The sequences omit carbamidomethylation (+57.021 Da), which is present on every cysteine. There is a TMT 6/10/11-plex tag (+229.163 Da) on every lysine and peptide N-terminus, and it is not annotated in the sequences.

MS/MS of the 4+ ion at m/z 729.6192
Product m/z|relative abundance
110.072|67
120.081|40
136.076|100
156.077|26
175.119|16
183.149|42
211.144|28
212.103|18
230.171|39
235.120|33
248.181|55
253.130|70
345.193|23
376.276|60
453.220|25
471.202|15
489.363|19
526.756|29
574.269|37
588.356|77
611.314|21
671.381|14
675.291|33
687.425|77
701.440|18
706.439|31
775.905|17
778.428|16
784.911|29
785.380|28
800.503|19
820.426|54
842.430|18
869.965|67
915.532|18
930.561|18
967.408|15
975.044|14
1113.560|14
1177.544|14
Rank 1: TTGVVLDSGDGVTHAVPIYEGFAM(+15.99)PH, probability 0.90
Mods: oxidation on M24 | Monoisotopic mass: 2914.4374 Da | Precursor error: +3.5 ppm | Share of listed intensity explained: 66% | Bond coverage: 12 of 25 | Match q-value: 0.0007 | Neutral mass: 2914.448 Da | Peptide ends: one end was not made by the enzyme | Order taken from the database: T1-V4, S8-H14, P17-I18, Y19-E20, G21-F22, A23-M24
Peak identities:
110.072	H immonium
120.081	F immonium
136.076	Y immonium
156.077	y1
183.149	internal PI-CO
211.144	internal PI
230.171	tag ion
235.120	y2-H2O
253.130	y2
471.202	y4
588.356	b4
675.291	y6
687.425	b5
775.905	b14-H2O 2+
784.911	b14 2+
800.503	b6
820.426	b15 2+
869.965	b16 2+
915.532	b7
967.408	y8
975.044	b18 2+
1177.544	y10

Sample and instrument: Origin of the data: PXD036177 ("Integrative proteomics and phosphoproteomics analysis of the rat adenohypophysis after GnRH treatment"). Species sampled: Rattus norvegicus. The study asks how gonadotropin-releasing hormone (GnRH) stimulation changes protein abundance and protein phosphorylation in the rat adenohypophysis, in relation to FSH synthesis and secretion. Male rats received a GnRH analog (gonadorelin) or served as negative controls, three pooled replicates per group. Samples were TMT-labelled, combined, fractionated by high-pH HPLC and analysed for the proteome and an IMAC-enriched phosphoproteome. The sample: material: adenohypophysis; multiplexed conditions: negative control and GnRH (gonadorelin) treated. Digestion: trypsin. Note that the data were acquired on Q Exactive HF with HCD fragmentation.